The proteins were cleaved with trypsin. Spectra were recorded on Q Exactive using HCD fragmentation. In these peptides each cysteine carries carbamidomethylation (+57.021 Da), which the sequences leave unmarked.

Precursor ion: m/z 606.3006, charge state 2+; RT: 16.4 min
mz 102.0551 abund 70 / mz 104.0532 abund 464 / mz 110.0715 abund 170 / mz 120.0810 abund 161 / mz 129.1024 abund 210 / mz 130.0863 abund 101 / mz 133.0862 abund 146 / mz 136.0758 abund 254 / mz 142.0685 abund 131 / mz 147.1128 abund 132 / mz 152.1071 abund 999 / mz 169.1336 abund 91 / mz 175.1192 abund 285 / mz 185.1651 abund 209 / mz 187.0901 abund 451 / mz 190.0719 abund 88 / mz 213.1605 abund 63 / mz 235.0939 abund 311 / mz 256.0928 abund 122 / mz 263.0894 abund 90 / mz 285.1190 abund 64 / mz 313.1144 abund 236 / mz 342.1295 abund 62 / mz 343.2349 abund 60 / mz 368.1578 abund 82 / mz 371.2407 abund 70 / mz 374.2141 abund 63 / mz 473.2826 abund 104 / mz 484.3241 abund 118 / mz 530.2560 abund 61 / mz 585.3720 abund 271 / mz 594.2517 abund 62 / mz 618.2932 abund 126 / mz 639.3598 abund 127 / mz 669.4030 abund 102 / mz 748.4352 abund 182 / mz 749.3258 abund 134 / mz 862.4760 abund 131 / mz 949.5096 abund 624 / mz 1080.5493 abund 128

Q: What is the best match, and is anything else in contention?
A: MMSNYTLK(+68.03)R (confident)

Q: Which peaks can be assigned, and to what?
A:
| m/z | ion |
|---|---|
| 104.0532 | immonium M |
| 136.0758 | immonium Y |
| 175.1192 | y1 |
| 235.0939 | a2 |
| 263.0894 | b2 |
| 371.2407 | y2 |
| 484.3241 | y3 |
| 585.3720 | y4 |
| 748.4352 | y5 |
| 862.4760 | y6 |
| 949.5096 | y7 |
| 1080.5493 | y8 |

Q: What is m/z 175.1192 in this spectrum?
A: The identity of the m/z 175.1192 peak is y1: the last residue (R), charge 1+.